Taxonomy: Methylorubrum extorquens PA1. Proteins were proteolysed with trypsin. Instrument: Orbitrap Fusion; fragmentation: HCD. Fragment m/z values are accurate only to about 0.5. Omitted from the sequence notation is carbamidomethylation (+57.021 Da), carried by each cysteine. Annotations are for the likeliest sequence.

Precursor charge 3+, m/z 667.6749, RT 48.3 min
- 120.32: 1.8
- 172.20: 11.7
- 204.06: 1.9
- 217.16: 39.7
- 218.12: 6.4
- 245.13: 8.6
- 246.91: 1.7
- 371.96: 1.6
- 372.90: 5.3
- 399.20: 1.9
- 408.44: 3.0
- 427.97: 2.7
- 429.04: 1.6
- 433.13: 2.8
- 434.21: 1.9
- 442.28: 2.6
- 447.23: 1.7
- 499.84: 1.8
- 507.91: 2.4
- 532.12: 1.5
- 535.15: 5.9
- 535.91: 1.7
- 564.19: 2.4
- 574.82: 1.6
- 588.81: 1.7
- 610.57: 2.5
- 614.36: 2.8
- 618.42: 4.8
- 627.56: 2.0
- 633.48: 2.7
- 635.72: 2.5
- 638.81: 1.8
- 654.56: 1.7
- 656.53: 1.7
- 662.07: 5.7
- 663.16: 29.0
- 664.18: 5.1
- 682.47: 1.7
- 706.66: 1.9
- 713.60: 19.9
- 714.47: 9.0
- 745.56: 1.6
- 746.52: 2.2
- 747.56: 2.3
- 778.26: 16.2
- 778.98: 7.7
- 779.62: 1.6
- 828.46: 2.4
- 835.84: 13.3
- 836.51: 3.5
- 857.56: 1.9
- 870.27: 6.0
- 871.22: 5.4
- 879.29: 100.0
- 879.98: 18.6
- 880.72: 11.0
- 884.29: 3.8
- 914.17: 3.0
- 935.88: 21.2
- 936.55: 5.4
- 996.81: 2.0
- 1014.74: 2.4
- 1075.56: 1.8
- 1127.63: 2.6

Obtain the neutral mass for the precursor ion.
2000.003 Da, obtained as 3 × (m/z − 1.00728).

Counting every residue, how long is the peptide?
Its length is 18 residues.

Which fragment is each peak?
372.90	y(6)++
614.36	y(11)++
663.16	y(12)++ +P
713.60	y(13)++ +T
778.26	y(14)++ +E
835.84	y(15)++ +D
879.29	y(16)++ +S
935.88	y(17)++ +L
245.13	b(2)+ +ML
914.17	b(17)++
217.16	a(2)+

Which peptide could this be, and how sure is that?
MLSDETPASLPDRQVSVR
Reliability: very high, 99%
Close rivals: none in contention

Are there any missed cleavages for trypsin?
1 missed, following R13.